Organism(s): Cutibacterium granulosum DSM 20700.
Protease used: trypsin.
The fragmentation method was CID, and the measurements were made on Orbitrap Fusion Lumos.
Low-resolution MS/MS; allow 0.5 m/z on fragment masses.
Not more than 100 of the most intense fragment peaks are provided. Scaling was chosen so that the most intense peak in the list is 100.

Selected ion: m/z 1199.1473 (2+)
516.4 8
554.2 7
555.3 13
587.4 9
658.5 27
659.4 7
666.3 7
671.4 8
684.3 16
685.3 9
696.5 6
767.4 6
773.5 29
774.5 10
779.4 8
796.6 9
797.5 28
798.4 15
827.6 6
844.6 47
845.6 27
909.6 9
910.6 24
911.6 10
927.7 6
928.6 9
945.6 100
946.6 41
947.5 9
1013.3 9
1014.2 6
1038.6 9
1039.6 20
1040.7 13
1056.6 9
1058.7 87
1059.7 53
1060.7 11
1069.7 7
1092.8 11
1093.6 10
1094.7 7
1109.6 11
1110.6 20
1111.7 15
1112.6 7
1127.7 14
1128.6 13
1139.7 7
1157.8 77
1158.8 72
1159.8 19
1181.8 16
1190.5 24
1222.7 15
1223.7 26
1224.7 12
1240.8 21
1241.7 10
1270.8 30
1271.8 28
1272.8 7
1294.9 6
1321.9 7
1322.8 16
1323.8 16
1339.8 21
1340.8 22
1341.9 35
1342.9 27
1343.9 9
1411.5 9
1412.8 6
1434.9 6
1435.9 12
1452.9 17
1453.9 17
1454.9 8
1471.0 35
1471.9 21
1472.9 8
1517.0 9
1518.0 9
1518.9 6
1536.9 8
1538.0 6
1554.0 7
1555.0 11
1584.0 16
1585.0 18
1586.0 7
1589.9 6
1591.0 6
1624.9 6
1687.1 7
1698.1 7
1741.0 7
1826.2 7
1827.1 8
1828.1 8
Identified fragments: 516.4 -> y4; 587.4 -> y5 +A; 658.5 -> y6 +A; 773.5 -> y7 +D; 844.6 -> y8 +A; 945.6 -> y9 +T; 1058.7 -> y10 +L; 1157.8 -> y11 +V; 1270.8 -> y12 +I; 1341.9 -> y13 +A; 671.4 -> y13++; 1471.0 -> y14 +E; 1584.0 -> y15 +L; 1826.2 -> y17 +EL; 1056.6 -> b10; 1127.7 -> b11 +A; 1240.8 -> b12 +I; 1339.8 -> b13 +V; 1452.9 -> b14 +L; 1554.0 -> b15 +T; 1624.9 -> b16 +A; 827.6 -> y8-NH3; 928.6 -> y9-NH3; 1139.7 -> y11-H2O; 1453.9 -> y14-NH3; 554.2 -> b6-H2O; 555.3 -> b6-NH3; 684.3 -> b7-NH3; 796.6 -> b8-H2O; 797.5 -> b8-NH3; 909.6 -> b9-H2O; 910.6 -> b9-NH3; 1038.6 -> b10-H2O; 1039.6 -> b10-NH3; 1109.6 -> b11-H2O; 1110.6 -> b11-NH3; 1222.7 -> b12-H2O; 1223.7 -> b12-NH3; 1321.9 -> b13-H2O; 1322.8 -> b13-NH3; 1434.9 -> b14-H2O; 1435.9 -> b14-NH3; 1536.9 -> b15-NH3; 1190.5 -> precursor-H2O++; 659.4 -> y6 isotope; 685.3 -> b7-NH3 isotope; 774.5 -> y7 isotope; 798.4 -> b8-NH3 isotope; 845.6 -> y8 isotope; 911.6 -> b9-NH3 isotope; 946.6 -> y9 isotope; 1059.7 -> y10 isotope; 1111.7 -> b11-NH3 isotope; 1128.6 -> b11 isotope; 1224.7 -> b12-NH3 isotope; 1241.7 -> b12 isotope; 1271.8 -> y12 isotope; 1340.8 -> b13 isotope; 1342.9 -> y13 isotope; 1454.9 -> y14-NH3 isotope; 1471.9 -> y14 isotope; 1538.0 -> b15-NH3 isotope; 1585.0 -> y15 isotope; 1827.1 -> y17 isotope
Peptide candidates:
1. QGTGLDELLEAIVLTADAALDLR	secure
Modified residues: none; Monoisotopic mass: 2396.2799 Da; Precursor mass error: +0.1 ppm; Intensity explained: 78%; Bonds covered: 13 of 22; Measured neutral mass: 2396.280 Da; Residues whose order the peaks leave open: Q1-D6, E7-L8, L20-R23